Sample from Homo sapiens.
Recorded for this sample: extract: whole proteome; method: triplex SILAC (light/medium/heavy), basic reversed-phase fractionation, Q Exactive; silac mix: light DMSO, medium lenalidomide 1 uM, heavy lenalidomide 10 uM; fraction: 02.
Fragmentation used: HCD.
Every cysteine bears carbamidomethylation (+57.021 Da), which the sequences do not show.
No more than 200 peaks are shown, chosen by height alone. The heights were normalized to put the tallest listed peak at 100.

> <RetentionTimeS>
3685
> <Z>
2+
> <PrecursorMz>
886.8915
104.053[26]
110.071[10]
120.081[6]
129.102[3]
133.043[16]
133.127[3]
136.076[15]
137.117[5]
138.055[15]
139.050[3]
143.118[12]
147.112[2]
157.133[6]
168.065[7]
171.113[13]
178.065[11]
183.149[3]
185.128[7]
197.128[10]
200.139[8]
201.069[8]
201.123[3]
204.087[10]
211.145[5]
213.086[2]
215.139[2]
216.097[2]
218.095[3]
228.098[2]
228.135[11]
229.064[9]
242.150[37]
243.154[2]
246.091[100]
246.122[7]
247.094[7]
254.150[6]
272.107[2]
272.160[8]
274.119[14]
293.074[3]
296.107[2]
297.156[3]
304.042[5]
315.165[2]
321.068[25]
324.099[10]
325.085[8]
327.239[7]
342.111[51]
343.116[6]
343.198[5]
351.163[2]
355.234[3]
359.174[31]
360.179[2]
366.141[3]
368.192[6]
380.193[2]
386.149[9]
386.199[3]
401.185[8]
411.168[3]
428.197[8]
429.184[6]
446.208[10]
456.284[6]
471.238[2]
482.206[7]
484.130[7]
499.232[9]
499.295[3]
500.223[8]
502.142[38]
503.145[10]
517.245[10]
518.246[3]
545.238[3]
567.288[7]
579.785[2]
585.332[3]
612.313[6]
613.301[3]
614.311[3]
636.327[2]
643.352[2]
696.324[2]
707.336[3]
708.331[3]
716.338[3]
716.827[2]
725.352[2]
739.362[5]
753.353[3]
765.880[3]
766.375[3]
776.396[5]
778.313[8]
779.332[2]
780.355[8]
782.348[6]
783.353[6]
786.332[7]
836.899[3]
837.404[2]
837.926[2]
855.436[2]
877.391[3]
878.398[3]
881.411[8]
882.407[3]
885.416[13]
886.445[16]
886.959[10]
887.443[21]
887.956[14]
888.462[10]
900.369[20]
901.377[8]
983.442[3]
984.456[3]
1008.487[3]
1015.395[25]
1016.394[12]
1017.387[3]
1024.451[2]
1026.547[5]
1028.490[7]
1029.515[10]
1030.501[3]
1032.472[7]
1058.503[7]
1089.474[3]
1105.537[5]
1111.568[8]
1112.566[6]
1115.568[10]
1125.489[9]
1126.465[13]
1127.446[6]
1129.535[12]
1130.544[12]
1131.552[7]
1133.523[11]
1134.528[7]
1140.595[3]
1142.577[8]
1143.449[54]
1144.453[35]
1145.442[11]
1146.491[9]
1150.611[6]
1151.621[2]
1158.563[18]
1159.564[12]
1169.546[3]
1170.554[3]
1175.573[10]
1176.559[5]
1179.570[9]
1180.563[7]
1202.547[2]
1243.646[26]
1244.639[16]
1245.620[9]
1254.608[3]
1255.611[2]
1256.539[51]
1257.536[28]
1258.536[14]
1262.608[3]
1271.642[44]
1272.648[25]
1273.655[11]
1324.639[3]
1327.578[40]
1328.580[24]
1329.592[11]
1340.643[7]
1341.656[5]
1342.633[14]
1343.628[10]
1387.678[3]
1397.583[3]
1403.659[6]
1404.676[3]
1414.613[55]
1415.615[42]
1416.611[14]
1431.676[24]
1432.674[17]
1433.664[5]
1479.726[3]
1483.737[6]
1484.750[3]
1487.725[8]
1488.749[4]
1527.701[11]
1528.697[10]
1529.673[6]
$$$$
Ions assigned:
342.11 → y2 +CY
502.14 → y3 +C
900.37 → y6 +REI
1015.40 → y7 +D
1143.45 → y8 +Q
1256.54 → y9 +I
1327.58 → y10 +A
1414.61 → y11 +S
1527.70 → y12 +L
246.09 → b2 +MN
359.17 → b3 +L
446.21 → b4 +S
517.25 → b5 +A
1029.52 → b9
1158.56 → b10 +E
579.79 → b10^2+
1271.64 → b11 +I
636.33 → b11^2+
1431.68 → b12 +C
716.34 → b12^2+
324.10 → y2-H2O
484.13 → y3-H2O
1397.58 → y11-NH3
229.06 → b2-NH3
428.20 → b4-H2O
429.18 → b4-NH3
499.23 → b5-H2O
612.31 → b6-H2O
613.30 → b6-NH3
1254.61 → b11-NH3
707.34 → b12-H2O^2+
218.10 → a2
1243.65 → a11
157.13 → int(AI-CO)
185.13 → int(AI)
200.14 → int(NL-CO)
201.12 → int(LS)
228.14 → int(NL)
242.15 → int(IQ)
254.15 → int(LSA-H2O)
272.16 → int(LSA)
274.12 → int(IC)
293.07 → int(CC-CO)
297.16 → int(NLS-H2O)
315.17 → int(NLS)
321.07 → int(CC)
104.05 → M immonium
133.04 → C(cam) immonium
136.08 → Y immonium
243.15 → int(IQ) isotope
247.09 → b2 isotope
343.12 → y2 isotope
360.18 → b3 isotope
503.15 → y3 isotope
518.25 → b5 isotope
901.38 → y6 isotope
1016.39 → y7 isotope
1144.45 → y8 isotope
1159.56 → b10 isotope
1244.64 → a11 isotope
1255.61 → b11-NH3 isotope
1257.54 → y9 isotope
1258.54 → y9 2nd isotope
1272.65 → b11 isotope
1273.66 → b11 2nd isotope
1328.58 → y10 isotope
1329.59 → y10 2nd isotope
1415.62 → y11 isotope
1416.61 → y11 2nd isotope
1432.67 → b12 isotope
1528.70 → y12 isotope
First choice: MNLSAIQDREICCY (99%)
Theoretical neutral mass: 1771.7692 Da | Error: -0.4 ppm | Bond coverage: 11 of 13 | Order not shown by the fragments: M1-N2, C13-Y14